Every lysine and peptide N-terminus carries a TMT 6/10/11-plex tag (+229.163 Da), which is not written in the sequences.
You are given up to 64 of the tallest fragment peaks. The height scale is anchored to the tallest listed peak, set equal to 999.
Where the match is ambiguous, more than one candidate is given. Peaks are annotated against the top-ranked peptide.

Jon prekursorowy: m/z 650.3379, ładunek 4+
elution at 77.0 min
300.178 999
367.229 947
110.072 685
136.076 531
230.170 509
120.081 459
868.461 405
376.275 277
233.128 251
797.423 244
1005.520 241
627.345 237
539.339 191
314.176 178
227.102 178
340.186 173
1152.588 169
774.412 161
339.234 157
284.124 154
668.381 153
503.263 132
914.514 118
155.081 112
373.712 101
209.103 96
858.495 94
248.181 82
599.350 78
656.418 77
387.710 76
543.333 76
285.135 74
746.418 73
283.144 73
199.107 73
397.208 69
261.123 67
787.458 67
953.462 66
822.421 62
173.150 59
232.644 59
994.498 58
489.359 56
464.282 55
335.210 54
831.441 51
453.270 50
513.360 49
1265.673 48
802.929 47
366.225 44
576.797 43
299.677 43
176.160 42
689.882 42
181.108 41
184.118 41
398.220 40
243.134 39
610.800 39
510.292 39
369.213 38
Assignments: y1 376.275, y2 539.339, y3 668.381, y4 797.423, y5 868.461, y6 1005.520, y6++ 503.263, y7 1152.588, y7++ 576.797, y8 1265.673, y9++ 689.882, y11++ 802.929, y12++ 831.441, b1 367.229, b1++ 184.118, b2 464.282, b2++ 232.644, b3 627.345, b3++ 314.176, b4 774.412, b4++ 387.710, b6 994.498, b8++ 610.800, a1 339.234, a3 599.350, a4 746.418, internal-GP 155.081, internal-HA-CO 181.108, internal-PE-CO 199.107, internal-HA 209.103, internal-PE 227.102, internal-PY-CO 233.128, internal-EL 243.134, internal-PY 261.123, internal-GPE 284.124, internal-FH 285.135, internal-PEL 340.186, internal-GPEL 397.208, internal-LFH 398.220, internal-PELL 453.270, Imm-H 110.072, Imm-F 120.081, Imm-Y 136.076, tag ion 230.170
Likeliest peptide: HPYFYGPELLFHAEEYK (0.99)
Chemical formula: C121[13C]8H178N24[15N]2O31
Calculated monoisotopic mass: 2597.3360 Da
Backbone bonds with an ion: 15 of 16
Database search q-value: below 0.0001
Protein match: Albumin (ALB, P35747)
Position in protein: 169-185
Species: Equus caballus
Stretches of unproven order: P7-E8

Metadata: Sample source (organism): Equus caballus. Sample details: strain: Warmblood; material: gluteus medius muscle; mixed groups: myofibrillar myopathy and control horses in one TMT10 set; extract: RIPA buffer protein extract, tryptic peptides. The digesting enzyme was trypsin. The mass spectrometer used for acquisition was Q Exactive HF.